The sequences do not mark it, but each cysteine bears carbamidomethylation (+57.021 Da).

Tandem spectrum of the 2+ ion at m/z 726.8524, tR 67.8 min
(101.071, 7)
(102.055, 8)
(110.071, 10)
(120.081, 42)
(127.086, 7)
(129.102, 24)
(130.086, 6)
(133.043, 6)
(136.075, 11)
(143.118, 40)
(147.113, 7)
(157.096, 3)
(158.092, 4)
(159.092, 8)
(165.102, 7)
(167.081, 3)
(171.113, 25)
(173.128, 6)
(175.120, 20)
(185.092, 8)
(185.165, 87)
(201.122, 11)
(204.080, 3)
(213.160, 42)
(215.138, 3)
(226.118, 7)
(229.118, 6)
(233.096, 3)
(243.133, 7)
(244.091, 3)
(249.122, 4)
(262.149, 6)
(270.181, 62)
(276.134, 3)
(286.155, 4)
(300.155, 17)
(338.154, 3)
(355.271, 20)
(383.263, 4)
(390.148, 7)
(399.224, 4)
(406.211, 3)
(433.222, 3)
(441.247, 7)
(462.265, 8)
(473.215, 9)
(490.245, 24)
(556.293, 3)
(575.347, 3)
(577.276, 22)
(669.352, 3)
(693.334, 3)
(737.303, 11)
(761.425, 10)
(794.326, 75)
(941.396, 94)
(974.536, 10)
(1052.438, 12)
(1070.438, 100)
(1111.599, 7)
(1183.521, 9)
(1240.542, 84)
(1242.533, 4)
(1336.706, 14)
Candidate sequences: {"LVGIEFGCSPMSR": 0.99}
Modified residues: only the fixed ones; Formula: C62H101N17O19S2; Calculated mass: 1451.6901 Da; Error: +0.1 ppm; Bonds covered: 10 of 12; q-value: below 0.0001; Protein: Uncharacterized protein (DPMN_186528, A0A9D4DNF8); Residues: 423-435; Species: Dreissena polymorpha; Neutral mass: 1451.690 Da
What each peak is: 1070.438 = y9 | 941.396 = y8 | 185.165 = a2 | 1240.542 = y11 | 794.326 = y7 | 270.181 = b3 | 120.081 = imm(F) | 213.160 = b2 | 143.118 = internal-GI-CO | 171.113 = internal-GI | 490.245 = y4 | 129.102 = internal-VG-CO | 577.276 = y5 | 175.120 = y1 | 355.271 = a4 | 300.155 = internal-GIE | 737.303 = y6 | 1183.521 = y10 | 473.215 = y4-NH3 | 185.092 = internal-SP | 102.055 = imm(E) | 243.133 = internal-IE | 133.043 = imm(C(cam)) | 262.149 = y2 | 399.224 = internal-VGIE | 383.263 = b4 | 158.092 = y1-NH3 | 215.138 = internal-IE-CO | 157.096 = internal-VG | 167.081 = internal-SP-H2O

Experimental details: The sample originates from Dreissena polymorpha. Digested with trypsin. Instrument used: Q Exactive.